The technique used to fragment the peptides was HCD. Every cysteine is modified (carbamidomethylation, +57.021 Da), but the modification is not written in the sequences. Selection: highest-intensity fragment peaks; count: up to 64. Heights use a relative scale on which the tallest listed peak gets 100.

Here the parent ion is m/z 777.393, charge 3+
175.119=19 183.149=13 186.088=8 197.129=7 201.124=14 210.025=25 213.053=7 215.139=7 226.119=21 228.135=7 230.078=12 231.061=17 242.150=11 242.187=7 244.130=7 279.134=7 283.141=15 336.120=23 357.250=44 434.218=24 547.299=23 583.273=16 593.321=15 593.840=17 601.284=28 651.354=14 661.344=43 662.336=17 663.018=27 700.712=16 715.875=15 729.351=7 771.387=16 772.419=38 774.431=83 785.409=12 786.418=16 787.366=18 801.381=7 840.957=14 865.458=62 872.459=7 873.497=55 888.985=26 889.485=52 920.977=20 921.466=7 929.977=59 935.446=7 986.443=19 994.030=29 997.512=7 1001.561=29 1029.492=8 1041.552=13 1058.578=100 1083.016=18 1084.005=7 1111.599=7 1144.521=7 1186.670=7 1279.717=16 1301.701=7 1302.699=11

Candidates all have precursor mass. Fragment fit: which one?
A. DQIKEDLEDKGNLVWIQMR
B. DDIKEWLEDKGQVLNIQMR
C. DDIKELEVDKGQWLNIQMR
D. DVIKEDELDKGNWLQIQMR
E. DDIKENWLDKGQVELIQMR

It's B: DDIKEWLEDKGQVLNIQMR. Number of matched b and y ions: 4 for A, 23 for B, 10 for C, 3 for D and 9 for E.

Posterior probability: 90%
Peaks accounted for:
175.119: y1
434.218: y3
547.299: y4
661.344: y5
774.431: y6
873.497: y7
1001.561: y8
1058.578: y9
1186.670: y10
593.840: y10++
1301.701: y11
651.354: y11++
715.875: y12++
772.419: y13++
865.458: y14++
929.977: y15++
994.030: y16++
663.018: y16+++
700.712: y17+++
231.061: b2
601.284: b5
787.366: b6
1029.492: b8
1144.521: b9
729.351: b12++
1041.552: y9-NH3
920.977: y15-H2O++
921.466: y15-NH3++
213.053: b2-H2O
583.273: b5-H2O
771.387: precursor-H2O+++
186.088: internal-GQ
228.135: internal-QV
242.150: internal-IQ
242.187: internal-IK
244.130: internal-DK
1302.699: y11 13C